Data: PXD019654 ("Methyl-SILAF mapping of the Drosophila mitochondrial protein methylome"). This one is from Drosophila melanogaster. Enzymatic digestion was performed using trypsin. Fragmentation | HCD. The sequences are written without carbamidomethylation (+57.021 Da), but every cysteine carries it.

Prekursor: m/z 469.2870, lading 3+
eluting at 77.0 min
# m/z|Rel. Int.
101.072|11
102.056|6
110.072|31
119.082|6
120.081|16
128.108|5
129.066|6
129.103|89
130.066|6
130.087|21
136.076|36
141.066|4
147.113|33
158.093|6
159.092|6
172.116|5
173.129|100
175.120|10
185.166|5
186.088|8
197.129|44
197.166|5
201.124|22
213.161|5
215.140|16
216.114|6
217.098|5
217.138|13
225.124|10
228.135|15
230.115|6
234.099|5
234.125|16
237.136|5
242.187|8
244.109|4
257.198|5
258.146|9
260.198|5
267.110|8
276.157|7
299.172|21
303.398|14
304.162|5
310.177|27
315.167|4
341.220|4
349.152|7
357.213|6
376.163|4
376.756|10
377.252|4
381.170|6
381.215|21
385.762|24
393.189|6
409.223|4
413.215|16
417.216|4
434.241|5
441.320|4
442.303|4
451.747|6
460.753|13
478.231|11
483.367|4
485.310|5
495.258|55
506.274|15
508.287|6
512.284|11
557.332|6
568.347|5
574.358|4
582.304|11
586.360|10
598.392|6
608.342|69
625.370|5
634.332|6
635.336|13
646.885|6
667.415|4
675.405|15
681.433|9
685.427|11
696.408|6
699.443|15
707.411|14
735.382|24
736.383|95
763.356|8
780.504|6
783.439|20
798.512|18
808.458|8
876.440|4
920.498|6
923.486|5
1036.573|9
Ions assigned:
  147.113 y1 +K
  310.177 y2 +Y
  381.215 y3 +A
  495.258 y4 +N
  608.342 y5 +I
  707.411 y6 +V
  808.458 y7 +T
  923.486 y8 +D
  1036.573 y9 +L
  646.885 y11++ +KK
  242.187 b2 +LK
  483.367 b4 +KL
  598.392 b5 +D
  699.443 b6 +T
  798.512 b7 +V
  129.103 y1-H2O
  130.087 y1-NH3
  478.231 y4-NH3
  681.433 b6-H2O
  341.220 b6-H2O++
  780.504 b7-H2O
  299.172 internal INA
  349.152 internal NAY
  357.213 internal KLD
  485.310 internal KKLD
  136.076 Y immonium
Proposed peptide: LKKLDTVINAYK, 99%
Modifications: none
Bond coverage: 11 of 11
Residues whose order the peaks leave open: none
Likely interfering peptide: ELGWHSALVHEK, charge 3, m/z 469.25; its peaks: y2 276.157, y3 413.215, y4 512.284, y5 625.370, y6 696.408, y7 783.439, y8 920.498